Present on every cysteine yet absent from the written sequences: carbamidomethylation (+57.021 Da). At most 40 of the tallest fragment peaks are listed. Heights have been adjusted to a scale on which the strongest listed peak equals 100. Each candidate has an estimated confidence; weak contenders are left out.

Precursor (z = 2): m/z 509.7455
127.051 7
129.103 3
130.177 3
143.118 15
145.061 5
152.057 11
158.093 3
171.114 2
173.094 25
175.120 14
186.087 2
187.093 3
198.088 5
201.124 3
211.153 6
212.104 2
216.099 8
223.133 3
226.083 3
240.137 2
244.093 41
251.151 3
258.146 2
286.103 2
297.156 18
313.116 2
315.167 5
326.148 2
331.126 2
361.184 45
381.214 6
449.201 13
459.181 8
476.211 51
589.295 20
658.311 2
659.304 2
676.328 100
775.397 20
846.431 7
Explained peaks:
ion	m/z
y1	175.120
y3	361.184
y4	476.211
y5	589.295
y6	676.328
y7	775.397
y8	846.431
b3	244.093
b7	658.311
y1-NH3	158.093
y4-NH3	459.181
y6-NH3	659.304
b3-H2O	226.083
a2	145.061
a3	216.099
internal-AV-CO	143.118
internal-AV	171.114
internal-SI	201.124
internal-AVS-H2O	240.137
internal-AVS	258.146
Putative peptide: GDAVSIN(deam)GER, 99%
Monoisotopic mass: 1017.4727 Da | Precursor mass error: +3.7 ppm | Cleavages seen: 7 of 9 | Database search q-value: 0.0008 | Protein's organism: Brucella abortus | Order not shown by the fragments: G1-D2, G8-E9

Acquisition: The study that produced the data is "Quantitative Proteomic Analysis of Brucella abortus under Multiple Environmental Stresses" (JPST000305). Origin (species): Brucella abortus. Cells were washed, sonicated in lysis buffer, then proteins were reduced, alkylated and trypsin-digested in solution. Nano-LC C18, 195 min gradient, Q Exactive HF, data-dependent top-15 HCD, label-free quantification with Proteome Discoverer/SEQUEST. Recorded for this sample: strain: 104-M; material: cells. Digestion was done with trypsin.